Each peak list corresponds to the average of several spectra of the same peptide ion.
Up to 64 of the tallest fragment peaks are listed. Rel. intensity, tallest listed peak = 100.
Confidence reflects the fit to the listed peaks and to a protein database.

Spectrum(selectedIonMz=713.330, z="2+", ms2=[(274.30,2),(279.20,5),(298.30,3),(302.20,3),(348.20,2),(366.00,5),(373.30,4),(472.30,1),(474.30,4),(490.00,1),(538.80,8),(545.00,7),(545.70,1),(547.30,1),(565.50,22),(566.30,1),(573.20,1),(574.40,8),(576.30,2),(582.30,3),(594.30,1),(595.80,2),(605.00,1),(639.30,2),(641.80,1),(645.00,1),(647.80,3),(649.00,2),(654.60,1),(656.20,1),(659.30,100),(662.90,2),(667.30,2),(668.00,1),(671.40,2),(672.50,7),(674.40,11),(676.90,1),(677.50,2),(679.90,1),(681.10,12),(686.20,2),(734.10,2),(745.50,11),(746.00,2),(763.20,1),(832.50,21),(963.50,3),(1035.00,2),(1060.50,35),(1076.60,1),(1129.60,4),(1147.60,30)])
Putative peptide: MM(+15.99)SPMSAEATVVR (90%); or M(+15.99)MSPMSAEATVVR (10%)
Formula: C57H100N16O20S3 | Theoretical neutral mass: 1424.6462 Da | Explained intensity: 50% | Bonds covered: 9 of 12 | Protein: Lon protease (lon, P0A9M0) | Protein positions: 280-292 | Residues the ladder does not order: E8-A9, V11-R13
Ion assignments, taking the likeliest candidate:
- 373.30: y3
- 474.30: y4
- 674.40: y6
- 745.50: y7
- 832.50: y8
- 963.50: y9
- 1060.50: y10
- 1147.60: y11
- 574.40: y11^2
- 647.80: y12^2
- 279.20: b2
- 366.00: b3
- 681.10: b6
- 1129.60: y11-H2O
- 565.50: y11-H2O^2

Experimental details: The sample is from Escherichia coli. The spectra were recorded with CID fragmentation. Fragment m/z values are accurate only to about 0.5.